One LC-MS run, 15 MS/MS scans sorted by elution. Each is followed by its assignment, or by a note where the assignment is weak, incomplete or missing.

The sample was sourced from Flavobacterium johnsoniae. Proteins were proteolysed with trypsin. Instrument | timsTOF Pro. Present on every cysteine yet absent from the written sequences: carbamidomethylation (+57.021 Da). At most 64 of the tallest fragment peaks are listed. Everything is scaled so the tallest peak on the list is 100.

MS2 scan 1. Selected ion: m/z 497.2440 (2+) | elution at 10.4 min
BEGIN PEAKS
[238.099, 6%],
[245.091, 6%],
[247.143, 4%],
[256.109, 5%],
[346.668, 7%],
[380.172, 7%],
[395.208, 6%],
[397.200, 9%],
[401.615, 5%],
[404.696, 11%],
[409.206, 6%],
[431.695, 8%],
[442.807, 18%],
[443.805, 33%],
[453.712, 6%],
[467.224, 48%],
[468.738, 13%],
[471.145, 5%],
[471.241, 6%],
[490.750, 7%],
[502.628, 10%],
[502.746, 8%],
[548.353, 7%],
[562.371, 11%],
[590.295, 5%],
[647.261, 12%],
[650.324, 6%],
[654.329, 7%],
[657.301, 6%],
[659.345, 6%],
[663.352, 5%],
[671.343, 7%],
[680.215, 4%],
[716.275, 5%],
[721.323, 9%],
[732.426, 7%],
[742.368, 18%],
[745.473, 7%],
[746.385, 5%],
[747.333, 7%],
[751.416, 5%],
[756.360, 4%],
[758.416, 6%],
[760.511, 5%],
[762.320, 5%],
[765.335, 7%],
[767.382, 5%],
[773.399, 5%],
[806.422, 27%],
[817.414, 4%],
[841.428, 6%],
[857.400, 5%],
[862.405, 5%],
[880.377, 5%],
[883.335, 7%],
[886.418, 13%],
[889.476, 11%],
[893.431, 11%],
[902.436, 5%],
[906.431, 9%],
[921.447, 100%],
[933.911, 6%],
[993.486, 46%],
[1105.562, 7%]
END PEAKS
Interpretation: no peptide assigned

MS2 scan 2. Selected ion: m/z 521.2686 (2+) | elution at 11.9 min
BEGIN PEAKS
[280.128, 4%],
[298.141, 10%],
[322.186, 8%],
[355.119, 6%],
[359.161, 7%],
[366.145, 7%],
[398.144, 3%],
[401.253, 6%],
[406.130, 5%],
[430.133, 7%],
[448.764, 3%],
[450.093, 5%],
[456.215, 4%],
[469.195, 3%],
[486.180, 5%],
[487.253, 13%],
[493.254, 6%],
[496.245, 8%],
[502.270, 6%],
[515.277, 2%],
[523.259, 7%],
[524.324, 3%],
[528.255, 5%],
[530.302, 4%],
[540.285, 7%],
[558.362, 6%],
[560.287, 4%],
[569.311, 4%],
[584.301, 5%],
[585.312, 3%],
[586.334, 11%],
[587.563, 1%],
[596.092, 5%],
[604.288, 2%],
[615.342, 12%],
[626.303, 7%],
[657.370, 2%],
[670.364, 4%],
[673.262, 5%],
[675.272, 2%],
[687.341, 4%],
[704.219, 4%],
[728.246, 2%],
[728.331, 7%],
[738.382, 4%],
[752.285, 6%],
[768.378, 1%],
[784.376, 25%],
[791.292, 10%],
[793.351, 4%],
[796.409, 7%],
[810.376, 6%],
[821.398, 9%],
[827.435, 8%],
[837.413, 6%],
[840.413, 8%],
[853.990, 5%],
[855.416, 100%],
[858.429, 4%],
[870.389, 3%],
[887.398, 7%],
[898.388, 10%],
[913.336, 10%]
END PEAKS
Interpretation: not identified

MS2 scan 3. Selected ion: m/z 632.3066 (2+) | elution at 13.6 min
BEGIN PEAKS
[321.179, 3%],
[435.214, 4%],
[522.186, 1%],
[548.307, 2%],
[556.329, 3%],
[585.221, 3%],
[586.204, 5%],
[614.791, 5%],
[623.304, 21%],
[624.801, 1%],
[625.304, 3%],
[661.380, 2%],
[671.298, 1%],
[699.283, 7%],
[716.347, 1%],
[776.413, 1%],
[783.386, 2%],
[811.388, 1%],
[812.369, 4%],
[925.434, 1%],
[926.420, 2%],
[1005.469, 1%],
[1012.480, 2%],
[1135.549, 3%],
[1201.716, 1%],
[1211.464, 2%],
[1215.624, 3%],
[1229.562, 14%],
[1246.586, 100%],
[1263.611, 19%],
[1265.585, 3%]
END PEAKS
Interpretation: unassigned

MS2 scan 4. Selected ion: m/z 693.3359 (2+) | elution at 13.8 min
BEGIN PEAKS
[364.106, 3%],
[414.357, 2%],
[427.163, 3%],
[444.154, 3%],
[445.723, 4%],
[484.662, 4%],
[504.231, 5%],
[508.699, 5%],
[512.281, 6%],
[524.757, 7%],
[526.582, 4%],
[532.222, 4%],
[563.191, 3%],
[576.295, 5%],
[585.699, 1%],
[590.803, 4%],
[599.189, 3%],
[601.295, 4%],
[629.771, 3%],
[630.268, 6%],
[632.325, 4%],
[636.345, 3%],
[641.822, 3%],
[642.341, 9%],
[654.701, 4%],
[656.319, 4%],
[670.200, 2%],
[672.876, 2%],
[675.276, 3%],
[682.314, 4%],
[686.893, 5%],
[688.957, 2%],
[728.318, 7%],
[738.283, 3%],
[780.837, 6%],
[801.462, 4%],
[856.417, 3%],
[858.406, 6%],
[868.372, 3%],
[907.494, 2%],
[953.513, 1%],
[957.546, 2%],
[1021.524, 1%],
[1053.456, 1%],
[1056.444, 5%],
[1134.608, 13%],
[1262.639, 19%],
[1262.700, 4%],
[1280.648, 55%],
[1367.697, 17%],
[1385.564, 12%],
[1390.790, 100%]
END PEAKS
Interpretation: none found

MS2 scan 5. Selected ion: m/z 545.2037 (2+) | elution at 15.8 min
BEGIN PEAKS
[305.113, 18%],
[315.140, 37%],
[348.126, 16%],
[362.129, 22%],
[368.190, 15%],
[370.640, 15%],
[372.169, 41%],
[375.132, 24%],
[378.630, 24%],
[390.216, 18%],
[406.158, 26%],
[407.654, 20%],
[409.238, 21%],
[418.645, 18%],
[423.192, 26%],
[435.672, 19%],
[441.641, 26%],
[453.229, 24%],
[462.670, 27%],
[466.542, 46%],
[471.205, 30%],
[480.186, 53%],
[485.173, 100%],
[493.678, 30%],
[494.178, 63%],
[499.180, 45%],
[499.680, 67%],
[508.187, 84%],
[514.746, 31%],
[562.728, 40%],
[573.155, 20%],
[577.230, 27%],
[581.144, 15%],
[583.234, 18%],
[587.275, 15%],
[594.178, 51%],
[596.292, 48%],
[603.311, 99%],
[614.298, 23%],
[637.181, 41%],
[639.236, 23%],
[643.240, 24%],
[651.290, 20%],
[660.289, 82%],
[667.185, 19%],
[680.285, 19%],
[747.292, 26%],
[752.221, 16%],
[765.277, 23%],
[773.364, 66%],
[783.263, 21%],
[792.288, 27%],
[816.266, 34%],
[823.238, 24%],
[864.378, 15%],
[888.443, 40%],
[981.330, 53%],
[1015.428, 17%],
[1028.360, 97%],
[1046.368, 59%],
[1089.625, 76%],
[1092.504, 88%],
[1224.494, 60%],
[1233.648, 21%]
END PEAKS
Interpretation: unknown

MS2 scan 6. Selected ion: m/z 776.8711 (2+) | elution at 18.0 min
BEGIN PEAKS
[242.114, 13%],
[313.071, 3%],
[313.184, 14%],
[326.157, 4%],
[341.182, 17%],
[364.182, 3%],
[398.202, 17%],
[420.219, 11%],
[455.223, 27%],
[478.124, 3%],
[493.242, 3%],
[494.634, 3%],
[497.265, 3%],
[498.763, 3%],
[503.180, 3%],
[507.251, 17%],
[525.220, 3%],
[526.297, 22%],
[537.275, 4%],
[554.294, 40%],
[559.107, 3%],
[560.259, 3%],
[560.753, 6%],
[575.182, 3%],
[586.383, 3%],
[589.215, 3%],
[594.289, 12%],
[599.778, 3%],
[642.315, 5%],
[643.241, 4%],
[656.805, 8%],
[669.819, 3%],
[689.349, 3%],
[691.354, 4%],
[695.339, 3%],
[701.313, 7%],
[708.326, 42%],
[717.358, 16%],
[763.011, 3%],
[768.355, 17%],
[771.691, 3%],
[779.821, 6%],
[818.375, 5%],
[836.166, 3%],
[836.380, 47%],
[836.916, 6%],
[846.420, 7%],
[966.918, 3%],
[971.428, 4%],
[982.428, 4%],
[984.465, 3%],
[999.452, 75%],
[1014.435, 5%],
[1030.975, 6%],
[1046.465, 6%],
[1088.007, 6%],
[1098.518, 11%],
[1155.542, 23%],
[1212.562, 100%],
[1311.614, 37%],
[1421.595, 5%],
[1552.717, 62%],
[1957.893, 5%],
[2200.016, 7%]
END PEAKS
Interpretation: no confident match

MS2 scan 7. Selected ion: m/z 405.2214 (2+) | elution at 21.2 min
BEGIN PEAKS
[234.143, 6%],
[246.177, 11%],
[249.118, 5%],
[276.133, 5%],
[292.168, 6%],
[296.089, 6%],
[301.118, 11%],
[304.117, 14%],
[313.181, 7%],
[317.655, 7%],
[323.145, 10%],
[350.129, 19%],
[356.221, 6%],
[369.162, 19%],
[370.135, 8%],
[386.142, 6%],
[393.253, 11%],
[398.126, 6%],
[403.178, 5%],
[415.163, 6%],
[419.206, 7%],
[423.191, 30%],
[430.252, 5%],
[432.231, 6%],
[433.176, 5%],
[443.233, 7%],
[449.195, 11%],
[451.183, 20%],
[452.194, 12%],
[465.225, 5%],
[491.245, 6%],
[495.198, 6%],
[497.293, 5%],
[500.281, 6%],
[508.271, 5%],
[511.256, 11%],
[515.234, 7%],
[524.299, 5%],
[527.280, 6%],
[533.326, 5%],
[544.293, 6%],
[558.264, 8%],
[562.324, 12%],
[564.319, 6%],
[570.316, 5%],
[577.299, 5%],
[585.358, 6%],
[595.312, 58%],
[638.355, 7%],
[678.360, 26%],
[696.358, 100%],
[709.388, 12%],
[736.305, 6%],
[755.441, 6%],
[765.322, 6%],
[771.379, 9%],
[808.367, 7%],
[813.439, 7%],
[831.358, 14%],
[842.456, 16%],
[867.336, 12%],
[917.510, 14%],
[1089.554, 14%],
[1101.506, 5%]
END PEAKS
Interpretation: ITSDFVK [good]
Fragment assignments: 246.177 -> y2+ | 393.253 -> y3+ | 508.271 -> y4+ | 595.312 -> y5+ | 696.358 -> y6+ | 491.245 -> y4-NH3+ | 577.299 -> y5-H2O+ | 304.117 -> internal TSD | 451.183 -> internal TSDF

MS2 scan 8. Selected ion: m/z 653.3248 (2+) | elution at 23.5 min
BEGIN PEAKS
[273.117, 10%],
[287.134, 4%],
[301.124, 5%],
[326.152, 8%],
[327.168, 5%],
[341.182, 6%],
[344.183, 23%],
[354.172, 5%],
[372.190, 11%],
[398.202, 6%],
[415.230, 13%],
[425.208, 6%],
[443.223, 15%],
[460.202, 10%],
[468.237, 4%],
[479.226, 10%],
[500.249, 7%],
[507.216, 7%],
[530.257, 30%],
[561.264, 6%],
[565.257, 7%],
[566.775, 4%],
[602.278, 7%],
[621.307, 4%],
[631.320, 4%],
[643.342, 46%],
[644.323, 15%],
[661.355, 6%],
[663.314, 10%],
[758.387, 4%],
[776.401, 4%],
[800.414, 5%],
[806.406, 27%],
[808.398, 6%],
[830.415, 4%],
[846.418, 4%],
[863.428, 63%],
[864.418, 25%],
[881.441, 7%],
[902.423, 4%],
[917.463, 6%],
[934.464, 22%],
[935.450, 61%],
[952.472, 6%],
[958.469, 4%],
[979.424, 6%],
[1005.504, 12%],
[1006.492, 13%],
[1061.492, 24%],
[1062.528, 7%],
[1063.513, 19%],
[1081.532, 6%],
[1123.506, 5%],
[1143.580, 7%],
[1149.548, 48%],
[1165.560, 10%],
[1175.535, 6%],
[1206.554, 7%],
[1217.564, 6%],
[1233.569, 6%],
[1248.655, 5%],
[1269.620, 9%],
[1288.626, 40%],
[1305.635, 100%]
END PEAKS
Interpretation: unidentified

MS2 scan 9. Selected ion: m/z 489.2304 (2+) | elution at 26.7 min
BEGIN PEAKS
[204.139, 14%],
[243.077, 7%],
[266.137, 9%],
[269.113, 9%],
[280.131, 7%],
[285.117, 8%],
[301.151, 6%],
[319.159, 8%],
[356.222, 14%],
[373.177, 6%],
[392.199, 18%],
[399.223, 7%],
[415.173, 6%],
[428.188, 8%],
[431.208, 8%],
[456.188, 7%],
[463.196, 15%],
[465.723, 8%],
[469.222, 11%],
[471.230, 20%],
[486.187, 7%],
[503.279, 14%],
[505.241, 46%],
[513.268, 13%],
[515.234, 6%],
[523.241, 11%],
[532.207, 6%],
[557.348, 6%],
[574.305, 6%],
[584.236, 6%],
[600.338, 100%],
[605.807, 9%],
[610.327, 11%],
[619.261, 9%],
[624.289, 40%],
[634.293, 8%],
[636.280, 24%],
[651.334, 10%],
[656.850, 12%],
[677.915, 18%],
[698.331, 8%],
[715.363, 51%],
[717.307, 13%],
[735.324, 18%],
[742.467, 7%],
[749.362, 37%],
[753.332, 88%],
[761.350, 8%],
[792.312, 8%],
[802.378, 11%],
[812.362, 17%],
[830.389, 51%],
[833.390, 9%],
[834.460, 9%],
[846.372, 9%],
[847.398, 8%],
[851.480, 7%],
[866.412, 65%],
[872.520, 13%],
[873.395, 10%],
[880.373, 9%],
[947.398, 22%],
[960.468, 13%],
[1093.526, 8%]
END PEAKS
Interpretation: FDDPLNEK [fair]
Fragment assignments: 503.279 -> y4+ | 600.338 -> y5+ | 715.363 -> y6+ | 830.389 -> y7+ | 373.177 -> y3-NH3+ | 698.331 -> y6-NH3+

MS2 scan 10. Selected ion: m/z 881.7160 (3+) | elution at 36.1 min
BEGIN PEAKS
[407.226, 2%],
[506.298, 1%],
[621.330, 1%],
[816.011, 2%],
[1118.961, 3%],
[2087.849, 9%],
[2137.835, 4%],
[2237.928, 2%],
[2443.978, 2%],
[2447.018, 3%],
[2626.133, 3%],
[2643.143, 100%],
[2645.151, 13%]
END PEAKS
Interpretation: no peptide assigned

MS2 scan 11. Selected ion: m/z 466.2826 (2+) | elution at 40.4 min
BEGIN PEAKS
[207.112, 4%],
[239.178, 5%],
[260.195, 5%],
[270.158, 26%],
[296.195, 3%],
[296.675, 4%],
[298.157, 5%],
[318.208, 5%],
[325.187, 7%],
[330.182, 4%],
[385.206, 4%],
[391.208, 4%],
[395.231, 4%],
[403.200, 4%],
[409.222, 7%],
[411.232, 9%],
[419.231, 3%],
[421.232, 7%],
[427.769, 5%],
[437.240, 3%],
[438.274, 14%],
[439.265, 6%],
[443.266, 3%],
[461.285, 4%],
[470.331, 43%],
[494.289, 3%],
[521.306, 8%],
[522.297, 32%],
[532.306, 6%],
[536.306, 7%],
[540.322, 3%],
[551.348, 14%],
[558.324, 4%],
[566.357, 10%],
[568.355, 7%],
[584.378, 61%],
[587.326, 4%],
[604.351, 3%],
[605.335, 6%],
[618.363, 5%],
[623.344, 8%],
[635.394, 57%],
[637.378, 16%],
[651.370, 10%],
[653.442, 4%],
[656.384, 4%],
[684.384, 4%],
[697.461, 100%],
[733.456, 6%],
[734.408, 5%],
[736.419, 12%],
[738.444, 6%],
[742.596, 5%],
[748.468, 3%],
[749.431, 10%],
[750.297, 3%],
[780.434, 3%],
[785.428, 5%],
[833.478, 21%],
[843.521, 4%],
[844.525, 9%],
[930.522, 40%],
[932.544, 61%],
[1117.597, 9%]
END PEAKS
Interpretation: SFINPLLK [good]
Fragment assignments: 260.195 -> y2+ | 470.331 -> y4+ | 584.378 -> y5+ | 697.461 -> y6+ | 844.525 -> y7+ | 330.182 -> b3-H2O+ | 207.112 -> a2+ | 325.187 -> internal INP

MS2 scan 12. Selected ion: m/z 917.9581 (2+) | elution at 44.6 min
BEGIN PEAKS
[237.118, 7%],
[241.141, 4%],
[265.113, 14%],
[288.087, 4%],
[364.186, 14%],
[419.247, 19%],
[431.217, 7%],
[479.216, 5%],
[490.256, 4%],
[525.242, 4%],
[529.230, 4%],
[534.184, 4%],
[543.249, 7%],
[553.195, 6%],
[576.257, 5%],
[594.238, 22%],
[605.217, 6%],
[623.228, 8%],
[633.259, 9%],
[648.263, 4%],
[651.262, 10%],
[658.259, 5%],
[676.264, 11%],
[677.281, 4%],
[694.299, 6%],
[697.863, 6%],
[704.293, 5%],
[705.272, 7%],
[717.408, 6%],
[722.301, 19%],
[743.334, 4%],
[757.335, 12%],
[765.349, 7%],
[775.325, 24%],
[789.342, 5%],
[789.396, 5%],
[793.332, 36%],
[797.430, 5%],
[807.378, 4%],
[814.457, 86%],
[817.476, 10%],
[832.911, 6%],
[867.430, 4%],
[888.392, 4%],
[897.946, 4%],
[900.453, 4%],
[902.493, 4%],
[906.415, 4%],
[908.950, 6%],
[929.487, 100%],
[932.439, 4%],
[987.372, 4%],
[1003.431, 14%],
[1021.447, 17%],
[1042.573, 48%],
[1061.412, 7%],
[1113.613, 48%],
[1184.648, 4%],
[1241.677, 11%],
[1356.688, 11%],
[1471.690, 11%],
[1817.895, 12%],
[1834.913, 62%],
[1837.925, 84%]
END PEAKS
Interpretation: none found

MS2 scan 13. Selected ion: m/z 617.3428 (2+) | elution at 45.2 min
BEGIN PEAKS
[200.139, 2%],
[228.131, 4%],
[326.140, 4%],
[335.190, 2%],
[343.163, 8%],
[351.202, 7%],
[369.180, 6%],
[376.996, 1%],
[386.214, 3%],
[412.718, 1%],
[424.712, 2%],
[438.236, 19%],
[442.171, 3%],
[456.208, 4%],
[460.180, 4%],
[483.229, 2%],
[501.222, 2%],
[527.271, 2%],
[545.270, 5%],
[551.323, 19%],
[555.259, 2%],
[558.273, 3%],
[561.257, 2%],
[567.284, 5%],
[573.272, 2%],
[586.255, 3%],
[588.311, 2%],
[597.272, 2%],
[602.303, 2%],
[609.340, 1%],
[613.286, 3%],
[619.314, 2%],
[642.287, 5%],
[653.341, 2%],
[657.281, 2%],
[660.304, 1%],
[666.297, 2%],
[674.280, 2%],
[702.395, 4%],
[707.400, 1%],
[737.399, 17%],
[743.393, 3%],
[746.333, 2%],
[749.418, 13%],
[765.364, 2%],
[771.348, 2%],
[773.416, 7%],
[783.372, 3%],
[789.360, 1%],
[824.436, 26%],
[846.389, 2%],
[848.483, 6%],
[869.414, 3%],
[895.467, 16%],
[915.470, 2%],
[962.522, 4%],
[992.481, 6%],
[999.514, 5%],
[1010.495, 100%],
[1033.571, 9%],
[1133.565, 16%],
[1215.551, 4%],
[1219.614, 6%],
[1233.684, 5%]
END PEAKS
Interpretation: VTANVFNILDK [fair]
Fragment assignments: 749.418 -> y6+ | 848.483 -> y7+ | 962.522 -> y8+ | 1033.571 -> y9+ | 369.180 -> b4-NH3+ | 1233.684 -> precursor+

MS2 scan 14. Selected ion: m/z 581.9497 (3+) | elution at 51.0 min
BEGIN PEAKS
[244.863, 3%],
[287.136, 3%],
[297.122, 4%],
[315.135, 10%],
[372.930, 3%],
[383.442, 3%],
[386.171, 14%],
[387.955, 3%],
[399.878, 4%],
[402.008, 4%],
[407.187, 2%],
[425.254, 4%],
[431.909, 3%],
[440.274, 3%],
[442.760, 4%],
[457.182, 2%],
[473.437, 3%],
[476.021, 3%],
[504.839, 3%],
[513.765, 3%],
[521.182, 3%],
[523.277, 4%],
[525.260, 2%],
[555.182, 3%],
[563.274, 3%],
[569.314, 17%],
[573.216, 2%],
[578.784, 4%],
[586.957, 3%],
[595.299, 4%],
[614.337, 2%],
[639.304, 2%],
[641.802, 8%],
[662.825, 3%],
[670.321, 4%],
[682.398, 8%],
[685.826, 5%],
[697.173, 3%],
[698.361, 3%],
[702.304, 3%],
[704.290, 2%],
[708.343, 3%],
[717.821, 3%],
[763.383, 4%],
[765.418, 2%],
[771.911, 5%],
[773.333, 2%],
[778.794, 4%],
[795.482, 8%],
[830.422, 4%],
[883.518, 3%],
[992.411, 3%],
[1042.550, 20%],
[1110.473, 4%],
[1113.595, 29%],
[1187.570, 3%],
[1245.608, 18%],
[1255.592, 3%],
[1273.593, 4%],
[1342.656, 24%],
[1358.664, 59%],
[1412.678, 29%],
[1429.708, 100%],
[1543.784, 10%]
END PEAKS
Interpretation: unknown

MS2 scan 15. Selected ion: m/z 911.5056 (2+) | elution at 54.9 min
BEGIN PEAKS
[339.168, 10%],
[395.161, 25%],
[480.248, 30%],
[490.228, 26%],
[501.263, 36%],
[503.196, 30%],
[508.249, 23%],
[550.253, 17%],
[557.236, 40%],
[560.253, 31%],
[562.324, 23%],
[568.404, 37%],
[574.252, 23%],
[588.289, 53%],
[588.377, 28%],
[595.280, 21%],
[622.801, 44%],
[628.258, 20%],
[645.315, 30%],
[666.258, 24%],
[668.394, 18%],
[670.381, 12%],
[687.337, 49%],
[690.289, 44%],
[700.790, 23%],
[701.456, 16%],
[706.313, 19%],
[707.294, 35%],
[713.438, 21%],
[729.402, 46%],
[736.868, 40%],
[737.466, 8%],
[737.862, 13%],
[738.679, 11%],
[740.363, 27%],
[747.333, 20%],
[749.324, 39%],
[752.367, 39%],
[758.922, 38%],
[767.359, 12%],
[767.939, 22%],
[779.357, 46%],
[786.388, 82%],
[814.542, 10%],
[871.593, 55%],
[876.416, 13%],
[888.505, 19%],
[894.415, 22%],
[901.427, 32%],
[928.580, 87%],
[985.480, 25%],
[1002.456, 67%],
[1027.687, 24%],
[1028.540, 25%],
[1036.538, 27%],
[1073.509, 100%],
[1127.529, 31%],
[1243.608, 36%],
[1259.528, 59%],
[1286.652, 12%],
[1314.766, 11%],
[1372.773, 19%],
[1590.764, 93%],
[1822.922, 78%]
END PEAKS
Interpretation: no confident match